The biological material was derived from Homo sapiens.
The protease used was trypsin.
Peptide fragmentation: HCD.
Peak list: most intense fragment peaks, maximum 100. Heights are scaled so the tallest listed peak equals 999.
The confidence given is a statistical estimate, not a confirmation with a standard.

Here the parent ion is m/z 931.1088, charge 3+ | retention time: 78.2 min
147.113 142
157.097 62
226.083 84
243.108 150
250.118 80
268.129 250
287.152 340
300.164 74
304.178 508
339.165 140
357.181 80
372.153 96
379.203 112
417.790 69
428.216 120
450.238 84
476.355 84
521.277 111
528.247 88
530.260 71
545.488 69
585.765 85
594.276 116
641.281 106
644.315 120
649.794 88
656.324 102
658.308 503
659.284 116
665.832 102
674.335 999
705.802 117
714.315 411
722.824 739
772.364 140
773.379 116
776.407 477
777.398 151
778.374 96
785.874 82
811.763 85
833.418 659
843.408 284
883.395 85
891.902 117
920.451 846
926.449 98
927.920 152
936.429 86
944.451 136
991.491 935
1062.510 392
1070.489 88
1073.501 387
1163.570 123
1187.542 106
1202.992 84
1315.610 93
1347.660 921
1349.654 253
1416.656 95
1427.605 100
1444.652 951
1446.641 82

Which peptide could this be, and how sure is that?
#1 FRPENQATENQEPSTAASGPASAATMK, 0.99

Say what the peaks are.
147.11 [y1]; 379.20 [y3]; 450.24 [y4]; 521.28 [y5]; 776.41 [y8]; 833.42 [y9]; 920.45 [y10]; 991.49 [y11]; 1062.51 [y12]; 1163.57 [y13]; 1347.66 [y15]; 674.34 [y15(2+)]; 304.18 [b2]; 644.32 [b5]; 772.36 [b6]; 843.41 [b7]; 944.45 [b8]; 1073.50 [b9]; 1187.54 [b10]; 594.28 [b10(2+)]; 1315.61 [b11]; 658.31 [b11(2+)]; 1444.65 [b12]; 722.82 [b12(2+)]; 936.43 [b17(2+)]; 665.83 [y15-NH3(2+)]; 287.15 [b2-NH3]; 926.45 [b8-H2O]; 528.25 [b9-H2O(2+)]; 585.77 [b10-NH3(2+)]; 649.79 [b11-NH3(2+)]; 1427.61 [b12-NH3]; 714.32 [b12-NH3(2+)]; 891.90 [b16-H2O(2+)]; 927.92 [b17-NH3(2+)]; 1416.66 [a12]; 243.11 [int NQ]; 372.15 [int ENQ]; 428.22 [int PSTAA]

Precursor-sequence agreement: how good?
The theoretical value, m/z 931.1032, yields a relative error of +6.0 ppm.

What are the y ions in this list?
y1, y3, y4, y5, y8, y9, y10, y11, y12, y13 and y15.

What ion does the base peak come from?
The ion y15(2+) gives the peak at m/z 674.335; it corresponds to the last 15 residues (PSTAASGPASAATMK), charge 2+.

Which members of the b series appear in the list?
b2, b5, b6, b7, b8, b9, b10, b11, b12 and b17.